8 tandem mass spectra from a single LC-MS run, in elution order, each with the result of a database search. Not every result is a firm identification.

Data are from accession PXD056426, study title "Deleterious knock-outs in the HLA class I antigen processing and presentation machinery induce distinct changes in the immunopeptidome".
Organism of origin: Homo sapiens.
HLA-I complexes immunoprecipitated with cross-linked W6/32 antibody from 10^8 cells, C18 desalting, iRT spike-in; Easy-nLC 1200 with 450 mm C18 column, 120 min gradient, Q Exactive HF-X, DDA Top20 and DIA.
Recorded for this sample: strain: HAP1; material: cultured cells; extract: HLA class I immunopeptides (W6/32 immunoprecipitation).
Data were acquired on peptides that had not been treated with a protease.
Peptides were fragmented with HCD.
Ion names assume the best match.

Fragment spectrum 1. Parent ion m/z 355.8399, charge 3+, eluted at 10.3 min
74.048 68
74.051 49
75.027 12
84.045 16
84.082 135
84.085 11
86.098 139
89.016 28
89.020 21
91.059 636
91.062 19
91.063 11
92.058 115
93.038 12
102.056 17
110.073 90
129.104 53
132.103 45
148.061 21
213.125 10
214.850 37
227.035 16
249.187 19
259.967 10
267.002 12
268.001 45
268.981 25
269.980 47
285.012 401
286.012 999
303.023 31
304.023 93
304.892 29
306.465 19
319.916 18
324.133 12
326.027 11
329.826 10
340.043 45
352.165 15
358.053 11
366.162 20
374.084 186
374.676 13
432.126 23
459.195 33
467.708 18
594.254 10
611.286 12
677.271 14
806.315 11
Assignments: y1 +L at 132.10; b5 at 611.29; b6 2+ +H at 374.68; b8 2+ +AD at 467.71; y6-H2O 2+ at 352.17; b5-NH3 at 594.25; b6-NH3 2+ at 366.16; b8-NH3 2+ at 459.20; immonium E-H2O at 84.05; immonium K-NH3 at 84.08; immonium L/I at 86.10; immonium E at 102.06; immonium H at 110.07
Call: KESEHHADL, probability 90%
Matched intensity: 15% | Cleavages seen: 3 of 8 | Neutral mass: 1064.498 Da

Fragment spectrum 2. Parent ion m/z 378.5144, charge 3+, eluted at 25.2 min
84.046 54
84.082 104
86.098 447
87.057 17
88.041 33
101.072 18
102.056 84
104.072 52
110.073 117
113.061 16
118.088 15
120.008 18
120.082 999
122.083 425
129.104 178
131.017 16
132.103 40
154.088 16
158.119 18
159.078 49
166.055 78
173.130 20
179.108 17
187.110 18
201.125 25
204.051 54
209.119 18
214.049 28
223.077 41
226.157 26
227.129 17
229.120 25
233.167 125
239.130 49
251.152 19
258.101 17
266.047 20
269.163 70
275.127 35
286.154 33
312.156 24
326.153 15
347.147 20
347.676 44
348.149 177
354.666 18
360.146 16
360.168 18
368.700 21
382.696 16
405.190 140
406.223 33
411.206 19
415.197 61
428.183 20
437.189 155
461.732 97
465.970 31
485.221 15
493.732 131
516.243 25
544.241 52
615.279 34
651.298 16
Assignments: y1 +M[+15.9949] at 166.06; y2 +G at 223.08; y4 +RH at 516.24; y7 2+ +DNQ at 437.19; y8 2+ +L at 493.73; y1-CH4SO at 102.06; y2-CH4SO at 159.08; y7-CH4SO 2+ at 405.19; y7-H2O 2+ at 428.18; y8-CH4SO 2+ at 461.73; y8-NH3 2+ at 485.22; a2 at 233.17; internal LD-CO at 201.13; internal LD at 229.12; immonium Q-NH3 at 84.05; immonium L/I at 86.10; immonium N at 87.06; immonium D at 88.04; immonium Q at 101.07; immonium H at 110.07; immonium F at 120.08
Call: FLDNQRHGM[+15.9949], probability 99%
Matched intensity: 58% | Cleavages seen: 5 of 8 | Neutral mass: 1132.521 Da
Further peaks fit a co-eluting peptide: REEEAIHHL/3 at m/z 378.53, with y1 at 132.10; y2 at 269.16; b2 at 286.15; y3 at 406.22; b3 at 415.20; b4 at 544.24; b5 at 615.28

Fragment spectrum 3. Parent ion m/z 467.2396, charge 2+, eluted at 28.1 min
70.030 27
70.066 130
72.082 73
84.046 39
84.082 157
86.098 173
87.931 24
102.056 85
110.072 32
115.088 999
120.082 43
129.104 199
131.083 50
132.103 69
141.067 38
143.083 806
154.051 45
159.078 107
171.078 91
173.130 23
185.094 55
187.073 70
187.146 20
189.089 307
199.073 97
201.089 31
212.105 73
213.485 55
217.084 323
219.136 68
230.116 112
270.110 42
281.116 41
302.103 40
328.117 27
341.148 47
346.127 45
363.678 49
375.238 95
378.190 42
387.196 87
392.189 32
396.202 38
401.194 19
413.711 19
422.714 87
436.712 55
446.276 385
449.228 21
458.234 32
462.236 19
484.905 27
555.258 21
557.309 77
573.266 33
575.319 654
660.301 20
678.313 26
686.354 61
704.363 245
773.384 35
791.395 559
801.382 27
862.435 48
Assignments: y1 +L at 132.10; y2 +S at 219.14; y3 +R at 375.24; y4 +A at 446.28; y5 +E at 575.32; y6 +E at 704.36; y7 +S at 791.40; y7 2+ at 396.20; y8 +A at 862.44; b2 +AA at 143.08; b3 +S at 230.12; y5-H2O at 557.31; y6-H2O at 686.35; y7-H2O at 773.38; y7-H2O 2+ at 387.20; y8-H2O 2+ at 422.71; b3-H2O at 212.11; b4-H2O at 341.15; a2 at 115.09; precursor-H2O 2+ at 458.23; internal AS-CO at 131.08; internal AS-H2O at 141.07; internal AS at 159.08; internal SE-CO at 189.09; internal SE-H2O at 199.07; internal EA at 201.09; internal SE at 217.08; internal SEE-H2O at 328.12; internal SEE at 346.13; immonium E-H2O at 84.05; immonium L/I at 86.10; immonium E at 102.06
Call: AASEEARSL, probability 99%
Matched intensity: 79% | Cleavages seen: 8 of 8 | Neutral mass: 932.465 Da

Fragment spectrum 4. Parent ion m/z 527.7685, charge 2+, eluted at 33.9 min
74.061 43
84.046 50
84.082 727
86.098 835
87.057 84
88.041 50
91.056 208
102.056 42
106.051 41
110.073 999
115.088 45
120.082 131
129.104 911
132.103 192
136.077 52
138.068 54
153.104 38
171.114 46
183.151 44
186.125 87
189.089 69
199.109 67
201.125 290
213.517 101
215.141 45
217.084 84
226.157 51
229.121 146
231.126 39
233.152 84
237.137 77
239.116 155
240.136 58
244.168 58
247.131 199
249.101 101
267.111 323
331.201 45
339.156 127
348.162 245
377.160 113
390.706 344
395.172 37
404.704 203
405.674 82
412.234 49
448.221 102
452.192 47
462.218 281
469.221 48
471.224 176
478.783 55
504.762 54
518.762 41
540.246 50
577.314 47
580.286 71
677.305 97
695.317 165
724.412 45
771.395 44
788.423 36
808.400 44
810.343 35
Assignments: y1 +L at 132.10; y2 +D at 247.13; y7 at 788.42; b2 +HE at 267.11; b3 +Q at 395.17; b4 +G at 452.19; b5 +K at 580.29; b6 +D at 695.32; b6 2+ at 348.16; b7 +I at 808.40; b7 2+ at 404.70; b8 2+ +D at 462.22; y2-H2O at 229.12; y7-NH3 at 771.40; b2-H2O at 249.10; b3-H2O at 377.16; b6-H2O at 677.31; b6-H2O 2+ at 339.16; a2 at 239.12; precursor-H2O 2+ at 518.76; internal GK at 186.13; immonium E-H2O at 84.05; immonium K-NH3 at 84.08; immonium L/I at 86.10; immonium D at 88.04; immonium E at 102.06; immonium H at 110.07
Call: HEQGKDIDL, probability 99%
Matched intensity: 59% | Cleavages seen: 7 of 8 | Neutral mass: 1053.522 Da

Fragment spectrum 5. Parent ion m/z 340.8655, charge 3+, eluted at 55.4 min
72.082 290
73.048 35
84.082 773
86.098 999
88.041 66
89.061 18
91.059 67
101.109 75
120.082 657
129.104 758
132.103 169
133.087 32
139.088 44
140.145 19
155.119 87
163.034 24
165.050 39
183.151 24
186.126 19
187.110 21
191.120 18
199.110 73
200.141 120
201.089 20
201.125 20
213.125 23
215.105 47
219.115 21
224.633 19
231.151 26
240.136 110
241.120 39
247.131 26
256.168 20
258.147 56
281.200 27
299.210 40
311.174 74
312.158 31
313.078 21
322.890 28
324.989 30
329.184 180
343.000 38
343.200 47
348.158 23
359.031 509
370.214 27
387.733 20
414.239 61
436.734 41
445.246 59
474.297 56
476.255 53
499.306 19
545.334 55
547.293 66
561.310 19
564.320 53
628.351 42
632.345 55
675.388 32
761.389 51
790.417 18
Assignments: y1 +L at 132.10; y2 +D at 247.13; y4 +KV at 474.30; y5 +A at 545.33; b2 +KE at 258.15; b3 +A at 329.18; b4 +F at 476.26; b5 +A at 547.29; b6 +K at 675.39; b7 2+ +V at 387.73; b8 2+ +D at 445.25; b2-H2O at 240.14; b2-NH3 at 241.12; b3-H2O at 311.17; b3-NH3 at 312.16; b8-NH3 2+ at 436.73; a1 at 101.11; internal VD-CO at 187.11; internal AF-CO at 191.12; internal AK at 200.14; internal EA at 201.09; internal VD at 215.11; internal AF at 219.12; internal AKV at 299.21; internal KVD at 343.20; internal EAF at 348.16; internal AKVD at 414.24; immonium V at 72.08; immonium K-NH3 at 84.08; immonium L/I at 86.10; immonium D at 88.04; immonium F at 120.08
Call: KEAFAKVDL, probability 99%
Matched intensity: 66% | Cleavages seen: 7 of 8 | Neutral mass: 1019.575 Da

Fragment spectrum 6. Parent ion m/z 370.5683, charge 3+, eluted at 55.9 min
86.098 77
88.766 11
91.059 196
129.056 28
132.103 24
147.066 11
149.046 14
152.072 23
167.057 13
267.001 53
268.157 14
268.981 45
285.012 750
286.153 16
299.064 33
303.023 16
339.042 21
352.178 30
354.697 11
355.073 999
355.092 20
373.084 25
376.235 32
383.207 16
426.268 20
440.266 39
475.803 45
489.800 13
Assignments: y1 +L at 132.10; b2 +RE at 286.15; b3 +P at 383.21; b6 2+ +LVR at 376.24; b7 2+ +Q at 440.27; b8 2+ +V at 489.80; immonium L/I at 86.10
Call: REPLVRQVL, probability 90%
Matched intensity: 8% | Cleavages seen: 5 of 8 | Neutral mass: 1108.683 Da

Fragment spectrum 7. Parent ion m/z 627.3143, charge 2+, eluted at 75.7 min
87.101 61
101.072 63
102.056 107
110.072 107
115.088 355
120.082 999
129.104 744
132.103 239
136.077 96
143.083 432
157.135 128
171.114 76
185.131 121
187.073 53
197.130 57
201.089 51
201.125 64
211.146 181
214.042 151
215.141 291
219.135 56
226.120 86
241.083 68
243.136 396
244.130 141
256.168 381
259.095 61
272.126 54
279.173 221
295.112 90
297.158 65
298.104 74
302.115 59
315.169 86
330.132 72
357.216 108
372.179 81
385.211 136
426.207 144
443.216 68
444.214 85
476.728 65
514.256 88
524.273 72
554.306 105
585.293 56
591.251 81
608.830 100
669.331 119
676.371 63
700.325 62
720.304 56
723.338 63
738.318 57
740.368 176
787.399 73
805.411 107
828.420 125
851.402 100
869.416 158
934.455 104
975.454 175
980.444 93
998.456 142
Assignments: y1 +L at 132.10; y2 +F at 279.17; y3 +M[+15.9949] at 426.21; y4 +K at 554.31; y5 +D at 669.33; y6 +A at 740.37; y7 +E at 869.42; y8 +E at 998.46; b2 +AA at 143.08; b3 +L at 256.17; b4 +E at 385.21; b5 +E at 514.26; b6 +A at 585.29; b7 +D at 700.33; b8 +K at 828.42; b9 +M[+15.9949] at 975.45; y6-CH4SO at 676.37; y6-NH3 at 723.34; y7-CH4SO at 805.41; y7-H2O at 851.40; y8-CH4SO at 934.46; y8-H2O at 980.44; a2 at 115.09; a4 at 357.22; internal AL-CO at 157.14; internal AL at 185.13; internal AD at 187.07; internal EA at 201.09; internal LE-CO at 215.14; internal EE-H2O at 241.08; internal LE at 243.14; internal DK at 244.13; internal EE at 259.10; internal M[+15.9949]F at 295.11; internal ADK at 315.17; internal EEA at 330.13; internal LEE at 372.18; internal ALEE at 443.22; internal EADK at 444.21; immonium E at 102.06; immonium F at 120.08
Call: AALEEADKM[+15.9949]FL, probability 99%
Matched intensity: 73% | Cleavages seen: 9 of 10 | Neutral mass: 1252.614 Da

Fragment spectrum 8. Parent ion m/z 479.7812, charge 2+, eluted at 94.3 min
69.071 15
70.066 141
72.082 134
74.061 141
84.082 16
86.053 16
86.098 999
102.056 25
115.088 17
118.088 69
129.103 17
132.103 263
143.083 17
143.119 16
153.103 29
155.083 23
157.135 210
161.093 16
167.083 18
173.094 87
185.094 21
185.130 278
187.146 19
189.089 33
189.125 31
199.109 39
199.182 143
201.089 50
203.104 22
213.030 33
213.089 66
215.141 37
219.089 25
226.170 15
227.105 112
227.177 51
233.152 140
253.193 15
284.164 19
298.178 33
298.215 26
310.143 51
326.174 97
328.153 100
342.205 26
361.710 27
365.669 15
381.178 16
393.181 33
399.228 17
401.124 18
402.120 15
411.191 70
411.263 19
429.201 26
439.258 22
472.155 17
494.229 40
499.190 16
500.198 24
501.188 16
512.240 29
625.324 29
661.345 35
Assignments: none made
Call: not identified
Neutral mass: 957.548 Da